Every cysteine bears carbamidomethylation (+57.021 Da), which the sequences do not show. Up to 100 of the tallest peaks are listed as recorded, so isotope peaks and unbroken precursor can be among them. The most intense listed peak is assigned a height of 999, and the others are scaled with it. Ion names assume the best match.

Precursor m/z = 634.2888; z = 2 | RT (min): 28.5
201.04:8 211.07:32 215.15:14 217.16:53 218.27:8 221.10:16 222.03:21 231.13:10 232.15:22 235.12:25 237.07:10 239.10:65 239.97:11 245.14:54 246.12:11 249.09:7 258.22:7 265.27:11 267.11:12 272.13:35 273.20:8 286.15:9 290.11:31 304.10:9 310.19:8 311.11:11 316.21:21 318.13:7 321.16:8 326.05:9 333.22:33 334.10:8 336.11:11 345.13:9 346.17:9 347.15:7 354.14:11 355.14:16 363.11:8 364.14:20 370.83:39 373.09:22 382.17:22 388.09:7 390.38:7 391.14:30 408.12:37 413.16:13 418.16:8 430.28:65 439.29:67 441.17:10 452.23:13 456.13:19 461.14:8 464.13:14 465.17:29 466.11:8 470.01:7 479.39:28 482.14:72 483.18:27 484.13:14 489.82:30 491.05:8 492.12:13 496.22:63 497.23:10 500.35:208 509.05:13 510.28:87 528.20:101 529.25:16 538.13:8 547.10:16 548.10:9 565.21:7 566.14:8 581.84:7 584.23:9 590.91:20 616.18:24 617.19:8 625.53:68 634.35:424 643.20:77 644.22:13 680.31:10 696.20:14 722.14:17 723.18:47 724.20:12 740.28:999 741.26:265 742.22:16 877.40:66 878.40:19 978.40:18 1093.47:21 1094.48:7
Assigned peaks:
  232.15 y2
  272.13 b3-H2O
  290.11 b3
  316.21 y3-NH3
  333.22 y3
  370.83 y6^2
  373.09 b4-H2O
  391.14 b4
  439.29 y7^2
  489.82 y8^2
  496.22 y4
  497.23 y4 M+1
  510.28 b5-H2O
  528.20 b5
  529.25 b5 M+1
  740.28 y6
  741.26 y6 M+1
  877.40 y7
  878.40 y7 M+1
Interpretation: SSDTHPFYTGR (prob. 0.99)
Chemical formula: C55H78N16O19
Matched intensity: 49%
Backbone bonds with an ion: 6 of 10
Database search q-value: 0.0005
Source protein: Large ribosomal subunit protein bL31B (rpmE2, O34967)
Taxon: Bacillus subtilis

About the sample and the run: Derived from Bacillus subtilis subsp. subtilis NCIB 3610 = ATCC 6051 = DSM 10. The sample: strain: NCIB 3610; material: pellicle biofilm cells; time: 32 h. Protease used: trypsin. Dissociation method: HCD. Fragment tolerance: 0.5 m/z.